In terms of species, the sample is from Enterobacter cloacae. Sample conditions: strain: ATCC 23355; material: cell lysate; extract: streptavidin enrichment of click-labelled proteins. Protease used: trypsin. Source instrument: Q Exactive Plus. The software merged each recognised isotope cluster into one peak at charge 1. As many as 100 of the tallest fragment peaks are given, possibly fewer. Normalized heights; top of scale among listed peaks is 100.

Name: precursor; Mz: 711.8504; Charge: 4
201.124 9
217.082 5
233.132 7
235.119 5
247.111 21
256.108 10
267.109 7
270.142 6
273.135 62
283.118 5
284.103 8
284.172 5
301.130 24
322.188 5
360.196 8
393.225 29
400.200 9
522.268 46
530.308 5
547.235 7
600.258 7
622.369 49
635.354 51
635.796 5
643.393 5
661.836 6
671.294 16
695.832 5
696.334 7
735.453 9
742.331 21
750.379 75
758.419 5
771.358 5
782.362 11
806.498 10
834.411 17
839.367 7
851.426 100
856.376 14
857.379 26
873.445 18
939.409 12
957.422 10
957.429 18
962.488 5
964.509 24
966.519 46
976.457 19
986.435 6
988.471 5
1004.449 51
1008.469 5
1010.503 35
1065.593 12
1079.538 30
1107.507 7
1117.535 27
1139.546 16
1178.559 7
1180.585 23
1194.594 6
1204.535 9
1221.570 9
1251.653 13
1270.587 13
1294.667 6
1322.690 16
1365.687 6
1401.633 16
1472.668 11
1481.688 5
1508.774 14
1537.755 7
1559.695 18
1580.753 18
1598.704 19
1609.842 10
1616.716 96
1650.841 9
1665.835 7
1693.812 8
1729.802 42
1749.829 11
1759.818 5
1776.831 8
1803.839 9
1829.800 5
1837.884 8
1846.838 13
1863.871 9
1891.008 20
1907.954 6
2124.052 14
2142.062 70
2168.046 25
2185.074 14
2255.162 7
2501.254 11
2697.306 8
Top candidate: NWVM(+15.99)IPHVTHFDK(+43.01)TDITDLEAFR (confidence 70%)
Measured neutral mass: 2843.372 Da
Labelled peaks: 273.135 is a2 | 283.118 is b2-H2O | 284.103 is b2-NH3 | 301.130 is b2 | 322.188 is y2 | 360.196 is VM(+15.99)I internal | 393.225 is y3 | 400.200 is b3 | 522.268 is y4 | 547.235 is b4 | 635.354 is y5 | 750.379 is y6 | 851.426 is y7 | 964.509 is y8 | 988.471 is b16-H2O++ | 1079.538 is y9 | 1180.585 is y10 | 2168.046 is y18-NH3 | 2185.074 is y18